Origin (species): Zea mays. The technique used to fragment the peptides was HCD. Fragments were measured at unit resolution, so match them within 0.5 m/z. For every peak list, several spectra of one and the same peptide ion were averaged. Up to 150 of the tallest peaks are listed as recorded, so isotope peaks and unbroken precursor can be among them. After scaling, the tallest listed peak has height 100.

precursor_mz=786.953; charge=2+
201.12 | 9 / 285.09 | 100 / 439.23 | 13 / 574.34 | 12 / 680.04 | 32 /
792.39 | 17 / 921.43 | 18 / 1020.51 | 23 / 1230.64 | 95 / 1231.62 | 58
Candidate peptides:
* DVKPIVEFALSQVK, 90%
Chemical formula: C73H121N17O21
Explained intensity: 68%
Cleavages seen: 6 of 13
Interpreted peaks: y11 at 1230.64; y11 isotope at 1231.62; y12++ at 680.04; y9 at 1020.51; y8 at 921.43; y7 at 792.39; y5 at 574.34